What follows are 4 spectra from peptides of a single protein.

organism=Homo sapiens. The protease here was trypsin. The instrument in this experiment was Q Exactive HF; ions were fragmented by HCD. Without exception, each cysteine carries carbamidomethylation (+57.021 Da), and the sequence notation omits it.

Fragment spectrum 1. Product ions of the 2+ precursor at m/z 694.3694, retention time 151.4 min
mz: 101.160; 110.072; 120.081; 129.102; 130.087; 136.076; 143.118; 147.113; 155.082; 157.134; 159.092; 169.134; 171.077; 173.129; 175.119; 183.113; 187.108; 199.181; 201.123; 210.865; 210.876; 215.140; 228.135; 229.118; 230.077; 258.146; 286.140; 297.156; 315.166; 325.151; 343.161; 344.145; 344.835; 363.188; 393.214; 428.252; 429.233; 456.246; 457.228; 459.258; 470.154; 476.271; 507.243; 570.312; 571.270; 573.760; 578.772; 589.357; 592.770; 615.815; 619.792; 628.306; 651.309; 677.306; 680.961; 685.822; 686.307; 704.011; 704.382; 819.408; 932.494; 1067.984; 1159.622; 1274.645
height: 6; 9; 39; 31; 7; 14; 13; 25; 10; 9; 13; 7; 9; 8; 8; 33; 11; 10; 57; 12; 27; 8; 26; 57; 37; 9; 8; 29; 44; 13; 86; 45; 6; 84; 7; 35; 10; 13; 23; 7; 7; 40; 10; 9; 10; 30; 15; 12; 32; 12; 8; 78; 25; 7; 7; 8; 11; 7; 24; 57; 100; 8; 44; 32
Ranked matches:
- IDGGILDDIISEK: secure, 99%
Matched peaks: 129.102 y1-H2O; 130.087 y1-NH3; 147.113 y1; 201.123 a2; 228.135 int(GGI); 229.118 b2; 230.077 int(DGG); 258.146 a3; 286.140 b3; 315.166 a4; 325.151 b4-H2O; 343.161 b4; 344.145 int(LDD); 363.188 y3; 428.252 a5; 429.233 int(DIIS); 456.246 b5; 457.228 int(ILDD); 476.271 y4; 589.357 y5; 704.382 y6; 819.408 y7; 932.494 y8; 1159.622 y11; 1274.645 y12

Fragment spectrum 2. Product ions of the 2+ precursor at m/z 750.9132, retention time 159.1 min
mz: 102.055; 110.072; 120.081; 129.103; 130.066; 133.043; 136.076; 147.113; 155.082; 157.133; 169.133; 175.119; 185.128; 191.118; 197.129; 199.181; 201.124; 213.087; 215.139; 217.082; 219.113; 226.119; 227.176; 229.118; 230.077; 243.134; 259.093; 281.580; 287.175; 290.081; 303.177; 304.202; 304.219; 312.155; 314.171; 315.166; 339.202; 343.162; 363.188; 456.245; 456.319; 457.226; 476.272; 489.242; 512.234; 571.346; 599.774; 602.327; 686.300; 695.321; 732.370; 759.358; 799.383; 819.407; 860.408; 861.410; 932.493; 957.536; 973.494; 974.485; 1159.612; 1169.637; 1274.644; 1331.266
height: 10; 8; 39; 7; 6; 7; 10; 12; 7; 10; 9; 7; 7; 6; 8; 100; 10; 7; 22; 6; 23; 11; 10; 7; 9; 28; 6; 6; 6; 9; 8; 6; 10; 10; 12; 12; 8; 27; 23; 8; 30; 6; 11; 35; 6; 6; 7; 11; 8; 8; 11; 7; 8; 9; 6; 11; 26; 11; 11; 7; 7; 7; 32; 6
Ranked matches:
- LIDGGILDDIISEK: secure, 99%
Matched peaks: 102.055 imm. E; 129.103 y1-H2O; 147.113 y1; 199.181 a2; 227.176 b2; 230.077 int(DGG); 343.162 int(IDGG); 363.188 y3; 456.245 b5; 457.226 int(ILDD); 476.272 y4; 571.346 y5-H2O; 819.407 y7; 932.493 y8; 1159.612 y11; 1274.644 y12

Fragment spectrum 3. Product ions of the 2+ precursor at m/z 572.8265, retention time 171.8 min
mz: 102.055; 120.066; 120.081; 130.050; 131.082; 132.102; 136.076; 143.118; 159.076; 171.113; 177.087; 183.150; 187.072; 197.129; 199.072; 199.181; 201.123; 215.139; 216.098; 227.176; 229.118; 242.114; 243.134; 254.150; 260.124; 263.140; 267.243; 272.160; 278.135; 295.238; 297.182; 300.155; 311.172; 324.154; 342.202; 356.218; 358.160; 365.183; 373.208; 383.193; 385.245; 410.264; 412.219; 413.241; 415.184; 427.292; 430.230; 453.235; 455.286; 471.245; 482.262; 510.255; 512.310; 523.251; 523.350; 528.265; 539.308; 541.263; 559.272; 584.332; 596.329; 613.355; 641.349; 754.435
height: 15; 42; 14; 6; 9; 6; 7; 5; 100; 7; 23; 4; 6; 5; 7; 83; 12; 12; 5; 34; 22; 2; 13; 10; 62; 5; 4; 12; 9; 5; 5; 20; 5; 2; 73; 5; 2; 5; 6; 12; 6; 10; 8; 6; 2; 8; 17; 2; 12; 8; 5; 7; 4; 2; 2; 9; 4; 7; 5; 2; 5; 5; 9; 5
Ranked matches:
- LLDLLEGLTGT: secure, 99%
Matched peaks: 102.055 y1-H2O; 120.066 y1; 143.118 int(GL-CO); 159.076 y2-H2O; 171.113 int(GL); 177.087 y2; 187.072 int(EG); 197.129 int(LT-H2O); 199.181 a2; 201.123 int(LD-CO); 215.139 int(LT); 227.176 b2; 229.118 int(LD); 243.134 int(LE); 254.150 int(GLT-H2O); 260.124 y3-H2O; 272.160 int(GLT); 278.135 y3; 300.155 int(LEG); 342.202 b3; 356.218 int(LLE); 373.208 y4-H2O; 413.241 int(LLEG); 427.292 a4; 430.230 y5-H2O; 455.286 b4; 471.245 int(DLLE); 559.272 y6-H2O; 754.435 b7

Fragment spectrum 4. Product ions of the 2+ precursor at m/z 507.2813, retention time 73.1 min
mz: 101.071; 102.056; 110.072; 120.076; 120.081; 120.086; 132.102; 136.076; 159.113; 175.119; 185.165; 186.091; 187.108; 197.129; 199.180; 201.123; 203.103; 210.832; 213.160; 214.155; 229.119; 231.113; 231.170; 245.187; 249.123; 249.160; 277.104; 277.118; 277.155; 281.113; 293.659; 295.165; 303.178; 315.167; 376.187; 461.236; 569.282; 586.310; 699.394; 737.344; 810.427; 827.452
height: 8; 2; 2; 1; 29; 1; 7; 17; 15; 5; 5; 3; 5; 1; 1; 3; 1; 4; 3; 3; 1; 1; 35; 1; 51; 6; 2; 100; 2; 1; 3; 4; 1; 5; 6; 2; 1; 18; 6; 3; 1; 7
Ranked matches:
- SVQLPWQR: secure, 99%
Matched peaks: 101.071 imm. Q; 159.113 a2; 175.119 y1; 187.108 b2; 293.659 y4²⁺; 303.178 y2; 315.167 b3; 569.282 y4-NH3; 586.310 y4; 699.394 y5; 810.427 y6-NH3; 827.452 y6

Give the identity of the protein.
Utrophin (UTRN, P46939).